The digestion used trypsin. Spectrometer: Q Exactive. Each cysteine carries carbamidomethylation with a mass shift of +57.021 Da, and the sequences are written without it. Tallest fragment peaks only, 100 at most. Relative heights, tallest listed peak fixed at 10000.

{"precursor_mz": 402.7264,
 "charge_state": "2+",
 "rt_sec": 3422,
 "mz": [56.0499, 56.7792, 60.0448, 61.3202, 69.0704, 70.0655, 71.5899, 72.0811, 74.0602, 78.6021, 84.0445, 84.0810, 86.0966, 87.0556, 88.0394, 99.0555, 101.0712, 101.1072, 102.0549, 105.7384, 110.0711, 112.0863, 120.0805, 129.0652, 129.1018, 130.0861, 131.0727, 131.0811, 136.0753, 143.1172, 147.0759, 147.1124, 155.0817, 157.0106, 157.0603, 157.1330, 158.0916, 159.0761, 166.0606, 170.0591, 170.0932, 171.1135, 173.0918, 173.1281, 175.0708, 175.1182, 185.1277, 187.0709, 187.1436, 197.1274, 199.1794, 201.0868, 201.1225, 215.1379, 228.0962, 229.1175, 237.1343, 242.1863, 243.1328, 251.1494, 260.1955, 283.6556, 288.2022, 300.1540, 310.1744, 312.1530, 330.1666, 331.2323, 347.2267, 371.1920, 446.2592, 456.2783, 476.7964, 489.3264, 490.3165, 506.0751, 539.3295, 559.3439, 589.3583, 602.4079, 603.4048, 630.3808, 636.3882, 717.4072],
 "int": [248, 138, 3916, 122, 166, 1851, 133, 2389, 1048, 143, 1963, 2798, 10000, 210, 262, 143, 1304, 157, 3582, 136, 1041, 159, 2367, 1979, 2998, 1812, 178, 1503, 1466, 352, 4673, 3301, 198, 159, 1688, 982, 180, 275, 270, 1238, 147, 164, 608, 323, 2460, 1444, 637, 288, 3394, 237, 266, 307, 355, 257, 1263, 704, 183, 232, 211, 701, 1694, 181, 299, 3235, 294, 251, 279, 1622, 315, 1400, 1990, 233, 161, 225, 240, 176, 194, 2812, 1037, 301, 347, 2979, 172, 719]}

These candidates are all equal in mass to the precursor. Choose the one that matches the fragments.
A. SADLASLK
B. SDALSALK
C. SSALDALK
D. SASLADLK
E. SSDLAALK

Best fit: C
b and y ions matched: 5 for A, 4 for B, 8 for C, 6 for D and 6 for E.

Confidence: 0.99
Fragment assignments: 86.0966 -> Imm-L/I, 147.0759 -> a2, 60.0448 -> a1, 147.1124 -> y1, 300.1540 -> int ALD, 129.1018 -> y1-18, 630.3808 -> y6, 559.3439 -> y5, 84.0810 -> Imm-K-17, 175.0708 -> b2, 446.2592 -> y4, 130.0861 -> y1-17, 260.1955 -> y2, 157.0603 -> b2-18, 331.2323 -> y3, 131.0811 -> int SA-28, 371.1920 -> int ALDA, 228.0962 -> b3-18, 157.1330 -> int AL-28, 717.4072 -> y7, 229.1175 -> int LD, 185.1277 -> int AL, 201.1225 -> int LD-28, 187.0709 -> int DA, 159.0761 -> int SA, 88.0394 -> Imm-D, 242.1863 -> y2-18, 101.1072 -> Imm-K